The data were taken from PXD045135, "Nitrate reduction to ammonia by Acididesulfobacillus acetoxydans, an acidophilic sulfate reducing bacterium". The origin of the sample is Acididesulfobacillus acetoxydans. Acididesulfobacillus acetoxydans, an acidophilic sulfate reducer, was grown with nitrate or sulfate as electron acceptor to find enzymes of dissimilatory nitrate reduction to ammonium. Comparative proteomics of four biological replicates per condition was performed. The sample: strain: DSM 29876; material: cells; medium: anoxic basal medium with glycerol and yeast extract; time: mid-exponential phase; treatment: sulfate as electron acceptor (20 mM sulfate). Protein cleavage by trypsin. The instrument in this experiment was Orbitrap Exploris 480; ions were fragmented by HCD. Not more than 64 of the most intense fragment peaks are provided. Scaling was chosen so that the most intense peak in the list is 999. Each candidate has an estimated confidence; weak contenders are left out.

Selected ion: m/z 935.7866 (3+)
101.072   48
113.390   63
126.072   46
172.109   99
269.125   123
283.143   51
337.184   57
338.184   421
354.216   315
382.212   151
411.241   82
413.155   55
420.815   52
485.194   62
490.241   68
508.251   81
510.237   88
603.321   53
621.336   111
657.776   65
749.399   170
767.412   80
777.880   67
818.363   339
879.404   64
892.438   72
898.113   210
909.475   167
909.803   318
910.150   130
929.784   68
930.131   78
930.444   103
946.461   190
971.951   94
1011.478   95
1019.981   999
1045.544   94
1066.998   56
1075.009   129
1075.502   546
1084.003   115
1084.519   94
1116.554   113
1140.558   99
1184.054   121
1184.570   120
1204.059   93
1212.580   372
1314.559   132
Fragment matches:
| m/z | ion |
|---|---|
| 338.184 | y(2) +YR |
| 510.237 | y(4) +GD |
| 818.363 | y(8) |
| 946.461 | y(9) +K |
| 1045.544 | y(10) +V |
| 1116.554 | y(11) +A |
| 777.880 | y(14)++ +YFQ |
| 1019.981 | y(19)++ |
| 1084.003 | y(20)++ +Q |
| 1140.558 | y(21)++ +I |
| 1184.054 | y(22)++ +S |
| 1212.580 | y(23)++ +G |
| 269.125 | b(4) |
| 382.212 | b(5) +L |
| 767.412 | b(9) |
| 1011.478 | y(19)-NH3++ |
| 1075.009 | y(20)-H2O++ |
| 1075.502 | y(20)-NH3++ |
| 1204.059 | y(23)-NH3++ |
| 508.251 | b(7)-H2O |
| 621.336 | b(8)-H2O |
| 749.399 | b(9)-H2O |
| 354.216 | a(5) |
| 929.784 | prec-H2O+++ |
| 930.131 | prec-NH3+++ |
| 283.143 | internal QPG |
| 101.072 | imm(Q) |
Putative peptide: GGPGLGSIQPGQSDYFQAVKGGGHGDYR 90%
Modifications: none
Formula: C122H181N37O40
Bond coverage: 13 of 27
Protein match: Ketoisovalerate oxidoreductase subunit VorB (DEACI_2534, A0A8S0W3Y4)
Position in protein: 107-134
Species: Acididesulfobacillus acetoxydans
Residues whose order the peaks leave open: G1-G4, P10-D14, Y15-Q17, G21-H24, G25-D26, Y27-R28